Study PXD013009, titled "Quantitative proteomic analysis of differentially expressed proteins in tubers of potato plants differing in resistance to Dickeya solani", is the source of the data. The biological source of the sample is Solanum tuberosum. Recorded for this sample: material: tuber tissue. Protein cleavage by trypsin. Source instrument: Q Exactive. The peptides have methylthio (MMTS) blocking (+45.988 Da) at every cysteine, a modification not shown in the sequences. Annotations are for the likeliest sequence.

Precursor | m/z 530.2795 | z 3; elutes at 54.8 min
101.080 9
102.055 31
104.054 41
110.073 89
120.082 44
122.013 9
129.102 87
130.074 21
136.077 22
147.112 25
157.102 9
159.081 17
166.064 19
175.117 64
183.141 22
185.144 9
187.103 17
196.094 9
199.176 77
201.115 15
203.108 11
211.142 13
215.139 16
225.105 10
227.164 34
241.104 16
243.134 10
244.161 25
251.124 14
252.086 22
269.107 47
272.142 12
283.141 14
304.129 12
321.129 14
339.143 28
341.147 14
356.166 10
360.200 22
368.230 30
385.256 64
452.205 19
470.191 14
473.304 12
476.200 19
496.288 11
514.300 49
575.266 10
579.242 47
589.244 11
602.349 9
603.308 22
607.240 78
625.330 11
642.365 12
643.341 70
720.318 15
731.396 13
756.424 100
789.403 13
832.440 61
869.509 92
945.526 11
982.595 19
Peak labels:
175.12,y1 +R
385.26,y3 +PI
514.30,y4 +E
643.34,y5 +E
756.42,y6 +L
869.51,y7 +L
982.60,y8 +L
269.11,b2 +MH
607.24,b5 +SNH
720.32,b6 +L
368.23,y3-NH3
496.29,y4-H2O
625.33,y5-H2O
579.24,a5
211.14,int PI
215.14,int LE-CO
243.13,int LE
321.13,int HSN-H2O
339.14,int HSN
476.20,int HSNH
102.06,imm. E
104.05,imm. M
110.07,imm. H
First choice: MHSNHLLLEEPIR
Confidence: 0.99
Close rivals: n/a
Elemental formula: C69H113N21O20S
Theoretical neutral mass: 1587.8191 Da
Precursor mass error: -1.6 ppm
Matched intensity: 53%
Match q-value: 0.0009
Order taken from the database: M1-H2, S3-H5, P11-I12